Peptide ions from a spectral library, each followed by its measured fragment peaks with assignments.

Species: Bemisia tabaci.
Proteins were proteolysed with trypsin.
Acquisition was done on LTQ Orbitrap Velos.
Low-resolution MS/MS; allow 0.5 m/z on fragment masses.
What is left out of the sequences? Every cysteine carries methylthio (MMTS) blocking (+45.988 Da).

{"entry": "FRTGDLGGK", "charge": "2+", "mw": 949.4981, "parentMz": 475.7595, "mz": [147.17,186.13,204.16,261.27,287.33,289.31,304.42,356.48,374.54,375.58,397.58,402.60,440.40,445.13,446.50,453.67,457.54,458.49,460.67,463.50,464.50,466.25,467.08,467.83,469.00,505.32,508.26,546.41,559.26,560.23,577.25,578.23,595.23,602.50,629.46,647.39,648.41,690.32,691.32,701.51,702.49,703.61,747.37,748.39,780.39,804.39,805.44,822.36,823.38], "int": [12,17,29,41,30,13,19,19,749,90,16,12,11,13,12,17,28,63,10,17,10,72,158,23,18,11,12,11,10,14,999,215,21,13,10,59,20,56,24,15,11,12,70,28,27,106,44,50,15], "label": ["","","y2","y3","","","","","b7 2+","","","","","","","","","","","","","","precursor-H2O 2+","","","","","","","","b5","b5 M+1","","","","y7","y7 M+1","b6","b6 M+1","","","","b7","b7 M+1","","b8","b8 M+1","",""]}
Confidence: fairly confident

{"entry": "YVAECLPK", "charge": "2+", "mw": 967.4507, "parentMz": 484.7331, "mz": [185.23,190.17,235.17,244.20,263.19,312.35,334.38,344.25,378.18,413.56,425.47,453.86,462.95,466.24,467.22,468.45,469.13,469.92,472.14,473.74,475.18,475.96,506.28,525.37,539.60,560.86,563.41,582.27,591.02,612.28,623.32,633.62,635.32,639.49,686.33,706.33,707.29,725.25,754.34,755.36,756.45,805.32,808.66,825.48], "int": [10,15,266,21,195,11,18,23,11,39,23,16,125,19,15,12,34,14,12,90,52,80,23,16,10,20,10,19,12,11,14,13,38,11,11,999,31,23,66,39,11,23,12,12], "label": ["","","a2","y2","b2","","","","","","","","","","","","","","","","","precursor-H2O 2+","y4","","","","","","","","","","y5","","","y6","","b6","","","","","",""]}
Confidence: confident